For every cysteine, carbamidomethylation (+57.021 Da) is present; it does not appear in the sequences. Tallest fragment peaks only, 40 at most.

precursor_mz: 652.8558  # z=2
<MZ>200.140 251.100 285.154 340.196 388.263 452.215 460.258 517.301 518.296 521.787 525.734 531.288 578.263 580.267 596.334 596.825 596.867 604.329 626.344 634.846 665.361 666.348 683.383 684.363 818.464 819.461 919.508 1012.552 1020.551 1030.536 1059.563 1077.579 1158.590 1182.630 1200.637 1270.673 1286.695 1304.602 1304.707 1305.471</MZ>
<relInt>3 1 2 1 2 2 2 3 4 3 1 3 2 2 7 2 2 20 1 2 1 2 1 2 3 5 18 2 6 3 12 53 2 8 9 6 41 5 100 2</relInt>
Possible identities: {"NLGTTK[hydroxyisobutyryl]SELQK": 0.90}
Elemental formula: C55H97N15O21
Theoretical neutral mass: 1303.6983 Da
Source protein: Nucleotide sugar transporter SLC35B4 (Slc35b4, Q8CIA5)
Organism: Mus musculus
Residues whose order the peaks leave open: N1-L2
Peak assignments: 1304.707 parent, 1077.579 y9, 604.329 y5, 919.508 y7, 1059.563 y9-H2O, 1020.551 y8, 200.140 a2, 1030.536 b9, 818.464 y6, 517.301 y4, 285.154 b3, 388.263 y3, 460.258 y7^2+, 684.363 b6-NH3, 1158.590 b10, 683.383 b6-H2O

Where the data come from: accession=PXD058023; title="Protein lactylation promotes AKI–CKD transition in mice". Taxonomy: Mus musculus. The study asks whether protein lactylation drives the transition from acute kidney injury to chronic kidney disease in mice. Severe and moderate ischemic AKI models (35 or 25 min bilateral renal ischemia) were compared, and the lactylome of kidney tissue was profiled over time after injury. Recorded for this sample: material: kidney. Cleaved with trypsin. The peptides were measured on timsTOF Pro. Fragment peaks have been charge-reduced to 1+ wherever their charge could be determined.